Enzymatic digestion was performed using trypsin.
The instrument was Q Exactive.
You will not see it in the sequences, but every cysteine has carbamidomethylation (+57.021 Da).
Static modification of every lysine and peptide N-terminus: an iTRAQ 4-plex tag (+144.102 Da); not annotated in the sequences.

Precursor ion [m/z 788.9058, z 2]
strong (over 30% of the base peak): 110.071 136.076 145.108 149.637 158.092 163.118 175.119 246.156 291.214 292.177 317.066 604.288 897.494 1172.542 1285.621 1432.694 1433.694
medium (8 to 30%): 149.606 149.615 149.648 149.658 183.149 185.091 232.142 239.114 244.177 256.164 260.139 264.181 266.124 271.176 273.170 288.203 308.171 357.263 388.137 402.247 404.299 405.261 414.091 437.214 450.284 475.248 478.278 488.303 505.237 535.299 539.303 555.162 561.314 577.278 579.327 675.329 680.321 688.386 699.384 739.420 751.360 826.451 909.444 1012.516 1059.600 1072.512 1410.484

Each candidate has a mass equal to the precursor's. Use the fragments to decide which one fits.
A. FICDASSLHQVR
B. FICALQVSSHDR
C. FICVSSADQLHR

The answer is A. Series b and y, matched ions: 13 for A, 6 for B and 7 for C.

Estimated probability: 99%
Fragment annotation:
- 110.071: imm H
- 145.108: whole tag
- 158.092: y1-NH3
- 175.119: y1
- 264.181: a1
- 292.177: b1
- 402.247: y3
- 405.261: b2
- 478.278: int(LHQV)
- 539.303: y4
- 680.321: b4
- 739.420: y6
- 751.360: b5
- 826.451: y7
- 897.494: y8
- 1012.516: y9
- 1172.542: y10
- 1285.621: y11